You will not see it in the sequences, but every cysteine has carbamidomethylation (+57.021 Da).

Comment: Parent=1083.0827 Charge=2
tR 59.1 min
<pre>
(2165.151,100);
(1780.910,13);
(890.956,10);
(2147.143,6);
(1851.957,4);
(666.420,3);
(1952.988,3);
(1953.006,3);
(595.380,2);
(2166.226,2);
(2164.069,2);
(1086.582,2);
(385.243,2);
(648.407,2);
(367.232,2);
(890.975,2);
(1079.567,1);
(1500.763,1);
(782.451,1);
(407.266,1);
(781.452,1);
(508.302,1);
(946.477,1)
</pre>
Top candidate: LVTAPLAN[Deamidated]GTFNTQDLTLFK
How sure: 90%
Modified residues: deamidation on N8 | Molecular formula: C99H157N23O31 | Mass error: +4.3 ppm | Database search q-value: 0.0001 | Neutral mass: 2164.151 Da | Residues whose order the peaks leave open: L1-V2, P5-L6, G9-F11, N12-T17, L18-K20
Peak assignments: b4-H2O = 367.232 | b4 = 385.243 | y3 = 407.266 | b6 = 595.380 | b7-H2O = 648.407 | b7 = 666.420 | b8 = 781.452 | b8 13C = 782.451 | y16^2 = 890.956 | y9 = 1079.567 | b11 = 1086.582 | y16 = 1780.910 | y17 = 1851.957 | y18 = 1952.988 | precursor = 2165.151

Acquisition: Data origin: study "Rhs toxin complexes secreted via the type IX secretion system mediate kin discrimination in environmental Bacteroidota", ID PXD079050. Sample source (organism): Chryseobacterium nematophagum. The sample was digested using trypsin. Instrument = timsTOF HT.